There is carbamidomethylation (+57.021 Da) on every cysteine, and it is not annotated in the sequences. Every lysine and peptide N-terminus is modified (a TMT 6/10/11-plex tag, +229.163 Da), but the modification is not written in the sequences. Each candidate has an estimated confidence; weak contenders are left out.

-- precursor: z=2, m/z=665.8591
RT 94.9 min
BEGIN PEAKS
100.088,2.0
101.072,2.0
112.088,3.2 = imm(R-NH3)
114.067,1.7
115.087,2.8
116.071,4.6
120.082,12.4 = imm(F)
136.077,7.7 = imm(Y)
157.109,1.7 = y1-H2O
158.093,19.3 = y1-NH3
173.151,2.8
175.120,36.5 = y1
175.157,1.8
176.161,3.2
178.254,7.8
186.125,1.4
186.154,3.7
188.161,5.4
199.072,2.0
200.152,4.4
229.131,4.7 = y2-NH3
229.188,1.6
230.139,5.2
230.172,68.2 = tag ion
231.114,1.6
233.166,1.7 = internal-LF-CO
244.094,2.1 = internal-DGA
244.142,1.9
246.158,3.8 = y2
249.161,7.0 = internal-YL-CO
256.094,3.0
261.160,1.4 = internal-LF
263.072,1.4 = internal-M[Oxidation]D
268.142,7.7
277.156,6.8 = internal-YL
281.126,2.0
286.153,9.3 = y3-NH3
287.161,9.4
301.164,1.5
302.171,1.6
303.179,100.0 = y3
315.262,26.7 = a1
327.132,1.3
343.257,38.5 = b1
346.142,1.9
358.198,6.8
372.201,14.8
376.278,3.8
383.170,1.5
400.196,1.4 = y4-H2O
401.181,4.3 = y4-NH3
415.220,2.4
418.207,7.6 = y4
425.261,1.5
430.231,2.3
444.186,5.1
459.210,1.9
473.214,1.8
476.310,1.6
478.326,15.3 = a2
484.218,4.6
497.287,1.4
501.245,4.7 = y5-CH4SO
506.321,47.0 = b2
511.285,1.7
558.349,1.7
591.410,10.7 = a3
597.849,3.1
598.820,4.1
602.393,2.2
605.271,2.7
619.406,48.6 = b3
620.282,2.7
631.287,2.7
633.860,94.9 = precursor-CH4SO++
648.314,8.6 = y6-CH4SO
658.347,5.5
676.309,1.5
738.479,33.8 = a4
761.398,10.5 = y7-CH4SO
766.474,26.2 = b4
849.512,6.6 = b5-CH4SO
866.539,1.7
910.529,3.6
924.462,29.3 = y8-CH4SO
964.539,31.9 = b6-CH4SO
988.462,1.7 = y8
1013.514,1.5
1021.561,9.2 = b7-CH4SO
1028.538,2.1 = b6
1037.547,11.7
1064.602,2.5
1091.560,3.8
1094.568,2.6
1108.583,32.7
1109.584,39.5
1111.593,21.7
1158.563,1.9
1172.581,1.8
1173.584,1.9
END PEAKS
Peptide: LYLFM[Oxidation]DGAR
Probability: 99%
Next best: n/a
Precursor mass error: +6.2 ppm
Share of listed intensity explained: 72%
Bond coverage: 8 of 8
Species: Desulfitobacterium hafniense
Observed mass: 1329.704 Da

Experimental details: In terms of species, the sample is from Desulfitobacterium hafniense DCB-2. Sample details: strain: DCB-2; material: cells; extract: OFF-Gel peptide fraction; fraction: 07. Proteins were subjected to digestion with trypsin. Fragmentation by HCD; spectra measured on Orbitrap Fusion Lumos.